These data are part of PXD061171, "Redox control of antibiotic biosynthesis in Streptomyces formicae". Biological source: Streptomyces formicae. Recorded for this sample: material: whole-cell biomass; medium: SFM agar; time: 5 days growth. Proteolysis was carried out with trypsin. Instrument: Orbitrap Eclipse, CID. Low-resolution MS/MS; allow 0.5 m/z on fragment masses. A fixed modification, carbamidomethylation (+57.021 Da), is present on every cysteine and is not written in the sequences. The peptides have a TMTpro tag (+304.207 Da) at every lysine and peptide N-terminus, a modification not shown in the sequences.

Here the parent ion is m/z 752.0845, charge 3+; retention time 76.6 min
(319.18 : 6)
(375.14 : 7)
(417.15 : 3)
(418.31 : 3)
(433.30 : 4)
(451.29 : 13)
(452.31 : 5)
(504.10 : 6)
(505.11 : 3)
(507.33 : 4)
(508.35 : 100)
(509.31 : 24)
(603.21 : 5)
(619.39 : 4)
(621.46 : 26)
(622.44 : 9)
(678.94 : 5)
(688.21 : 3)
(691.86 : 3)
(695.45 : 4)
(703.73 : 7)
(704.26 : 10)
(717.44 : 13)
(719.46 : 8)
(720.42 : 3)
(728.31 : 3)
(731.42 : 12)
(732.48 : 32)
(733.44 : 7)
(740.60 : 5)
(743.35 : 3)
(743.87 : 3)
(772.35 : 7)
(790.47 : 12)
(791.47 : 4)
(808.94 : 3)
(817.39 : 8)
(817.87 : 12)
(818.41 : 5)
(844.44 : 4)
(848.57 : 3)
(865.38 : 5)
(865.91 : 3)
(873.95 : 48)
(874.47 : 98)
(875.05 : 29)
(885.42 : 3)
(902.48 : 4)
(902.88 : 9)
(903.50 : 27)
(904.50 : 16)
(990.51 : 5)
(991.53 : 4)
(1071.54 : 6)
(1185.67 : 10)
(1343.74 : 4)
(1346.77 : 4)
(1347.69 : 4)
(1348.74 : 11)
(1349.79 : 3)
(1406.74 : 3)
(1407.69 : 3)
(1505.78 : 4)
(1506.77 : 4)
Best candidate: IDSVALSN(deam)GDEVQIGK
ID confidence: highly likely
Also possible: nothing close
PTMs: deamidation on N8 | Elemental formula: C85[13C]14H166N20[15N]4O34 | Mass error: -1.4 ppm | Explained intensity: 57% | Bond coverage: 10 of 15 | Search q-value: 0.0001 | Precursor neutral mass: 2253.232 Da | Order not shown by the fragments: D2-V4, N8-E11
Peak labels: 418.31 [b1], 433.30 [y1-H2O], 451.29 [y1], 452.31 [y1 iso1], 508.35 [y2], 509.31 [y2 iso1], 621.46 [y3], 622.44 [y3 iso1], 704.26 [b11++], 719.46 [b4], 720.42 [b4 iso1], 731.42 [y4-H2O], 732.48 [y4-NH3], 733.44 [y4-NH3 iso1], 790.47 [b5], 791.47 [b5 iso1], 817.39 [b13++], 848.57 [y5], 873.95 [b14++], 902.88 [b15++], 903.50 [b6], 904.50 [b6 iso1], 990.51 [b7], 1406.74 [b11], 1407.69 [b11 iso1], 1505.78 [b12], 1506.77 [b12 iso1]